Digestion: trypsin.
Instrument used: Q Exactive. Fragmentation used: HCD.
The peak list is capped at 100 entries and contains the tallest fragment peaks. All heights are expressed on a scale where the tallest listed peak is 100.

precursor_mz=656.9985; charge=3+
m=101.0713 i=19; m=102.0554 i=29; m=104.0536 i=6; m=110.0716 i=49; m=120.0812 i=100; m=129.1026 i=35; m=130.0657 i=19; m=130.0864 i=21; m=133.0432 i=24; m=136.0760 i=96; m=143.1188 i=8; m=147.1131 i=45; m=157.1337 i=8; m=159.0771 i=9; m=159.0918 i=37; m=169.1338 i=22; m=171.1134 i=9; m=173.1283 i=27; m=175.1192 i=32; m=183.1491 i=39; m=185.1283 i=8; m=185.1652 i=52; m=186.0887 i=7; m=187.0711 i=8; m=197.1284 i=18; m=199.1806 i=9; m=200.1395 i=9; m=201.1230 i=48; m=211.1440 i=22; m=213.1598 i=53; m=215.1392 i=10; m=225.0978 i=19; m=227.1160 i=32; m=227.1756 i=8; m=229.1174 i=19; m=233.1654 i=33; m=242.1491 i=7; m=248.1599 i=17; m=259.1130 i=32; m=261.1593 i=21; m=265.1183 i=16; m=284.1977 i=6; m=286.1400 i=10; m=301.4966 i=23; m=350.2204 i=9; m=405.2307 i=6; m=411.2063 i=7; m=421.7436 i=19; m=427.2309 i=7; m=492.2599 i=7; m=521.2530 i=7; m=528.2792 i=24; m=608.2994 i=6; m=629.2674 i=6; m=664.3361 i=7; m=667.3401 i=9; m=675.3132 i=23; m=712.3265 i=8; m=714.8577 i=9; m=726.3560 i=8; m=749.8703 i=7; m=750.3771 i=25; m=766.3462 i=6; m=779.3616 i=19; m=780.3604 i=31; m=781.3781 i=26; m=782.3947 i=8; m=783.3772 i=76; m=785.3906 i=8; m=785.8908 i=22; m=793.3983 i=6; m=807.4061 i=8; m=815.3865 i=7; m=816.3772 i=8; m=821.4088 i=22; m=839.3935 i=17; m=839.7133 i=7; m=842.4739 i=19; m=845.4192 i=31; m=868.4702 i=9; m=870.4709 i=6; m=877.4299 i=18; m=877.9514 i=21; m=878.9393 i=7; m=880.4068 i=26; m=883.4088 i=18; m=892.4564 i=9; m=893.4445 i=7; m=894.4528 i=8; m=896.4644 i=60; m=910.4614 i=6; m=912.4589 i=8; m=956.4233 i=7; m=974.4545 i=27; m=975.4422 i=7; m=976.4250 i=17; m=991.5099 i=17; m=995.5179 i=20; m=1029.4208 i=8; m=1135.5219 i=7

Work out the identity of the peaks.
227.12 y2 | 427.23 y4 | 528.28 y5 | 675.31 y6 | 845.42 y8 | 974.45 y9 | 213.16 b2 | 350.22 b3 | 726.36 b6 | 783.38 b7 | 896.46 b8 | 910.46 y9-64 | 766.35 b7-17 | 185.17 a2 | 868.47 a8 | 286.14 internal VEG | 102.06 imm. E | 104.05 imm. M | 110.07 imm. H | 120.08 imm. F

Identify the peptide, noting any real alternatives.
* VIHDNFGIVEGLM[Oxidation]TTVHA - almost certain

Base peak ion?
Identity of m/z 120.0812: imm. F - the immonium ion of phenylalanine.

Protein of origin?
Glyceraldehyde-3-phosphate dehydrogenase (GAPDH, P00356, Gallus gallus), residues 161 to 178; it is shared, with other genes numbering 12.